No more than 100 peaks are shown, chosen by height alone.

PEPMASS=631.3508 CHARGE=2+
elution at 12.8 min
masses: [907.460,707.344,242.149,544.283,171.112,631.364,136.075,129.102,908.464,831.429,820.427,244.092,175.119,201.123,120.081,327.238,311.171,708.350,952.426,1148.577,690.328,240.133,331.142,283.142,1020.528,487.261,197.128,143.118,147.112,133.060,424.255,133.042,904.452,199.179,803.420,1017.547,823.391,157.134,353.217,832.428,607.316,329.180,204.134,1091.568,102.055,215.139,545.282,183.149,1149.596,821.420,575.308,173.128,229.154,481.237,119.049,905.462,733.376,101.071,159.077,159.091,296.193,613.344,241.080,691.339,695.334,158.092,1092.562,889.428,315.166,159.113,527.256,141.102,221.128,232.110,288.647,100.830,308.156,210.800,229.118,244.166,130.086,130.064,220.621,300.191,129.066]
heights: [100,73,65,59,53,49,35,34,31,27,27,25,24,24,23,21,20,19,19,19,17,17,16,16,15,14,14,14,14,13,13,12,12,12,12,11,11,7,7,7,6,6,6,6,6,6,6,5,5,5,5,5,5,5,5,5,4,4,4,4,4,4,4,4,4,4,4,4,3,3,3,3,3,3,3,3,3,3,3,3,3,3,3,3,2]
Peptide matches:
- IGAISLYGPTNR [0.99]
Elemental formula: C56H92N16O17; Share of listed intensity explained: 49%; Bond coverage: 8 of 11; Protein: Leucine-rich repeat-containing protein (DDB_G0293308, Q54C01); Organism: Dictyostelium discoideum; Stretches of unproven order: I1-G2, P9-N11
Matched peaks:
- 101.071: internal-GA-CO
- 129.066: internal-GA
- 136.075: imm(Y)
- 143.118: a2
- 158.092: y1-NH3
- 171.112: b2
- 173.128: internal-IS-CO
- 175.119: y1
- 201.123: internal-IS
- 242.149: b3
- 329.180: internal-GAIS
- 424.255: b5-H2O
- 487.261: y4
- 527.256: y5-NH3
- 544.283: y5
- 545.282: y5 isotope
- 707.344: y6
- 708.350: y6 isotope
- 820.427: y7
- 907.460: y8
- 908.464: y8 isotope

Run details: Species in the dataset: Dictyostelium discoideum and Salmonella enterica subsp. enterica serovar Typhimurium str. 14028S. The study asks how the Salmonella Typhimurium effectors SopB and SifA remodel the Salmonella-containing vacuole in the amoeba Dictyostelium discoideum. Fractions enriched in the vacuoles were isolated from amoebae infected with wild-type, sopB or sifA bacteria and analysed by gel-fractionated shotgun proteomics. Sample details: fraction: gel slice 3. The digesting enzyme was trypsin. Precursors were fragmented using HCD; instrument: Q Exactive.